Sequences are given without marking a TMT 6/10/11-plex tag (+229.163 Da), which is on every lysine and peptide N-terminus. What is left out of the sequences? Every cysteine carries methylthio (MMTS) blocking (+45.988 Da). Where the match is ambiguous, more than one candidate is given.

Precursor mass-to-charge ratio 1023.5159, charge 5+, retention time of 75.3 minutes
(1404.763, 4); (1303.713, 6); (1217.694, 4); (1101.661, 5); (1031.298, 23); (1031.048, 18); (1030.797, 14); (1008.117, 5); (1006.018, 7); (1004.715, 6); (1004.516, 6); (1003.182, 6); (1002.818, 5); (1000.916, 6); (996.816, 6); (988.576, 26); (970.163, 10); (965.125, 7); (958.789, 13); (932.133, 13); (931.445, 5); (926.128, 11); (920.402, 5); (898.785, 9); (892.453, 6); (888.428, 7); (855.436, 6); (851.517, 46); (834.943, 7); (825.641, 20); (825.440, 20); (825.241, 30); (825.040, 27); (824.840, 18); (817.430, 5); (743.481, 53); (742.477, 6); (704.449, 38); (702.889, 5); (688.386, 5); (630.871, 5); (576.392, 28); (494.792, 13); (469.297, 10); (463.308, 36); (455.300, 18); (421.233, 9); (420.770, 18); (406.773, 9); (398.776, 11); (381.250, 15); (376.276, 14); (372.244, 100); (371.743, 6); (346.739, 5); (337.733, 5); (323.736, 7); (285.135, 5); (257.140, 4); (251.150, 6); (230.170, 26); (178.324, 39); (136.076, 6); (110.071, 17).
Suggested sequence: SKS(ph)PPPPEEEAKDEEEDQTLVNLDTYTSDLHFQISK (confidence 0.85)
Modified residues: phosphorylation on S3
Molecular formula: C210[13C]16H355N48[15N]4O79P
Protein: Heterogeneous nuclear ribonucleoprotein U-like protein 2 (Hnrnpul2, Q00PI9)
Order not shown by the fragments: S1-K2, P4-V21, N22-L23, T25-Y26, S28-D29
Assigned peaks:
* 376.28 = y(1)+
* 463.31 = y(2)+
* 576.39 = y(3)+
* 704.45 = y(4)+
* 851.52 = y(5)+
* 988.58 = y(6)+
* 494.79 = y(6)++
* 1101.66 = y(7)+
* 1303.71 = y(9)+
* 1404.76 = y(10)+
* 702.89 = y(10)++
* 834.94 = y(12)++
* 892.45 = y(13)++
* 1006.02 = y(15)++
* 337.73 = b(2)++
* 421.23 = b(3)++
* 743.48 = b(3)-H3PO4+
* 372.24 = b(3)-H3PO4++
* 420.77 = b(4)-H3PO4++
* 469.30 = b(5)-H3PO4++
* 630.87 = b(8)-H3PO4++
* 251.15 = internal LH
* 257.14 = internal HF-CO
* 285.14 = internal HF
* 110.07 = imm. H
* 136.08 = imm. Y
* 230.17 = whole tag

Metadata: The specimen is from Mus musculus. Sample conditions: strain: C57BL/6J; material: quadriceps muscle; extract: TiO2 phosphopeptide enrichment (acetyl-lysine flow-through); sex: male; mixed groups: young, aged, aged + Corylin, pooled reference. Proteolysis was carried out with trypsin. For these measurements the instrument was Orbitrap Fusion Lumos.